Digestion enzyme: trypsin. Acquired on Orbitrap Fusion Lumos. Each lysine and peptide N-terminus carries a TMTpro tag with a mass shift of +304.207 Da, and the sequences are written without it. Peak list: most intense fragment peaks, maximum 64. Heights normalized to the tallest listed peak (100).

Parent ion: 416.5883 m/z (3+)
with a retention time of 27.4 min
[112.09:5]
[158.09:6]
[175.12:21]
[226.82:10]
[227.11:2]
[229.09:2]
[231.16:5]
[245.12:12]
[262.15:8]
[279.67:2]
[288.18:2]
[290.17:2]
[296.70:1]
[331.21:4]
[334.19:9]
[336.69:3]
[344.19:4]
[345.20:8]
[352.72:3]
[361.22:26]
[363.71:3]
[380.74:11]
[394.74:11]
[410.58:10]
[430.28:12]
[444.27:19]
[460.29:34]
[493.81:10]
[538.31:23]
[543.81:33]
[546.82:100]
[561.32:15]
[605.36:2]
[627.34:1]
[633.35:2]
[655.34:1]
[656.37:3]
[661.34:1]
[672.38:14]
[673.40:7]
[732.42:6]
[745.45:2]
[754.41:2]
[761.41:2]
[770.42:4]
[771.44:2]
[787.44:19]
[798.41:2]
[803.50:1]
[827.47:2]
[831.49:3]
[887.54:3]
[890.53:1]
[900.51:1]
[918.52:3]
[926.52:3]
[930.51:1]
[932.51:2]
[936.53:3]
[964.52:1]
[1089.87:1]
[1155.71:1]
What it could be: {"RNNVVVSR": "99%"}
Modifications: only the fixed ones | Formula: C46[13C]7H95N17[15N]2O15 | Precursor error: +0.0 ppm | Intensity explained: 47% | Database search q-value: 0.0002 | Observed mass: 1246.743 Da
What each peak is:
[112.09:5] imm. R-NH3
[158.09:6] y1-NH3
[175.12:21] y1
[226.82:10] ?
[227.11:2] ?
[229.09:2] int. NN
[231.16:5] b1++
[245.12:12] y2-NH3
[262.15:8] y2
[279.67:2] b2-NH3++
[288.18:2] b2++
[290.17:2] ?
[296.70:1] ?
[331.21:4] ?
[334.19:9] ?
[336.69:3] b3-NH3++
[344.19:4] y3-NH3
[345.20:8] b3++
[352.72:3] ?
[361.22:26] y3
[363.71:3] ?
[380.74:11] ?
[394.74:11] b4++
[410.58:10] precursor-H2O+++
[430.28:12] ?
[444.27:19] b5++
[460.29:34] y4
[493.81:10] b6++
[538.31:23] ?
[543.81:33] ?
[546.82:100] ?
[561.32:15] ?
[605.36:2] ?
[627.34:1] ?
[633.35:2] ?
[655.34:1] ?
[656.37:3] y6-NH3
[661.34:1] ?
[672.38:14] b3-NH3
[673.40:7] y6
[732.42:6] ?
[745.45:2] ?
[754.41:2] ?
[761.41:2] ?
[770.42:4] y7-NH3
[771.44:2] b4-NH3
[787.44:19] y7
[798.41:2] ?
[803.50:1] ?
[827.47:2] ?
[831.49:3] ?
[887.54:3] b5
[890.53:1] ?
[900.51:1] ?
[918.52:3] ?
[926.52:3] ?
[930.51:1] ?
[932.51:2] ?
[936.53:3] ?
[964.52:1] ?
[1089.87:1] ?
[1155.71:1] ?